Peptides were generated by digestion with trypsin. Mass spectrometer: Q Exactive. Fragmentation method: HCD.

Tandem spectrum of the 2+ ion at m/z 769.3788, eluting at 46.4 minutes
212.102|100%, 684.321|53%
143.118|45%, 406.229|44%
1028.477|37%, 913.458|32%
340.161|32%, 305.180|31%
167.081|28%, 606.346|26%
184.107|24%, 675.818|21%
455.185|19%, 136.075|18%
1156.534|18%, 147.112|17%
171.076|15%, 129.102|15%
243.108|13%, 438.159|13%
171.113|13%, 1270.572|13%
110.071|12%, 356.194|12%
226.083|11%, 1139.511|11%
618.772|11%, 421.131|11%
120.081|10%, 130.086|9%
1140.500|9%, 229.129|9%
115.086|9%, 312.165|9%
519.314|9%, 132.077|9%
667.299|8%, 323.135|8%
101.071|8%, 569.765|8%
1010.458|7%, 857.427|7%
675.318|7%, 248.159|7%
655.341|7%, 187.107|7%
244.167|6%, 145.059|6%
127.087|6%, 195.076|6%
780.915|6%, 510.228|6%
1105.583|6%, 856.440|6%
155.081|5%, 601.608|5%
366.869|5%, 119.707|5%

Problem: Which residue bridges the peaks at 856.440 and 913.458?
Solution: It works out to 57.018, which fits glycine (G) (residue mass 57.021).

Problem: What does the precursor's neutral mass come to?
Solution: Applying (m/z − 1.00728) × 2 yields 1536.743 Da.

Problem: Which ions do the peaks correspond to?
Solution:
| m/z | ion |
|---|---|
| 101.071 | immonium Q |
| 129.102 | y1-H2O |
| 130.086 | y1-NH3 |
| 136.075 | immonium Y |
| 143.118 | a2 |
| 145.059 | internal-GS |
| 147.112 | y1 |
| 171.113 | b2 |
| 184.107 | internal-PN-CO |
| 212.102 | internal-PN |
| 243.108 | internal-NQ |
| 248.159 | y2 |
| 305.180 | y3 |
| 340.161 | internal-PNQ |
| 406.229 | y4 |
| 455.185 | internal-PNQD |
| 519.314 | y5 |
| 569.765 | y11-H2O^2 |
| 606.346 | y6 |
| 675.318 | y13-H2O^2 |
| 675.818 | y13-NH3^2 |
| 684.321 | y13^2 |
| 856.440 | y8 |
| 913.458 | y9 |
| 1028.477 | y10 |
| 1139.511 | y11-NH3 |
| 1156.534 | y11 |
| 1270.572 | y12 |

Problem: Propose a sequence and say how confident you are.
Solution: AVPNQDGSYSITGTK
Match confidence: very high

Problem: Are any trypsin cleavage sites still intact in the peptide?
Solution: Missed cleavages: none.

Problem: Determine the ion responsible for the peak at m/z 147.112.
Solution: The peak at m/z 147.112 is y1: the last residue (K), charge 1+.

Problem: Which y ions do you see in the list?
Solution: y1, y2, y3, y4, y5, y6, y8, y9, y10, y11, y12 and y13.